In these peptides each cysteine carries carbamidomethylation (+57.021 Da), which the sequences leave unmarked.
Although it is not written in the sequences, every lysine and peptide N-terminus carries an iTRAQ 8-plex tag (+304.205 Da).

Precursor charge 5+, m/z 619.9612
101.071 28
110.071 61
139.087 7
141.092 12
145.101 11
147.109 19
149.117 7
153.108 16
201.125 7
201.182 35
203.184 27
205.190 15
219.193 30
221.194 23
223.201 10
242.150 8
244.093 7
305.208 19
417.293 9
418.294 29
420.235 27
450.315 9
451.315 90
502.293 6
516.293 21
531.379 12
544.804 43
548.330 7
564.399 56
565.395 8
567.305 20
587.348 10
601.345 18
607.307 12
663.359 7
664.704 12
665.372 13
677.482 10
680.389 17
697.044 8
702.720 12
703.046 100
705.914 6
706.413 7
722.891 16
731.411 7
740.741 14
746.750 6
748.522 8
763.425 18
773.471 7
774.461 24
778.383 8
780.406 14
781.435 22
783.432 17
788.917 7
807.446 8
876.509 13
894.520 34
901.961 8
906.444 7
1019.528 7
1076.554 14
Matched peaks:
b13+++ 703.046
y1+ 451.315
Imm-H 110.071
y2+ 564.399
b7++ 544.804
b5+ 894.520
Imm-Q 101.071
b1+ 420.235
b4+ 781.435
b6++ 516.293
b2+ 567.305
b8++ 601.345
b4-H2O+ 763.425
b15+++ 783.432
b3+ 680.389
b10++ 722.891
b11++ 780.406
b14+++ 740.741
b9++ 665.372
b5-H2O+ 876.509
b12+++ 664.704
y3+ 677.482
internal-DDKD 778.383
internal-LQ 242.150
y4+ 748.522
internal-DK 548.330
internal-QD 244.093
internal-DDK 663.359
Peptide: DFLTLHGLQDDKDLQALLK
Probability: 99%
Alternative assignments: nothing close
Chemical formula: C119[13C]21H231N34[15N]3O40
Calculated monoisotopic mass: 3094.7795 Da
Explained intensity: 61%
Bonds covered: 18 of 18
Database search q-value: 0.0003
Order not fixed by the main ion series: none

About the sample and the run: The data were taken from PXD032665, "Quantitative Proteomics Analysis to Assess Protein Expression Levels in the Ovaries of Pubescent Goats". The sample was prepared from Capra hircus. Experimental condition: strain: Anhui white goat; material: ovary; itraq mix: prepubertal and pubertal ovaries. For digestion, trypsin was used. What were the spectra measured on? Q Exactive HF.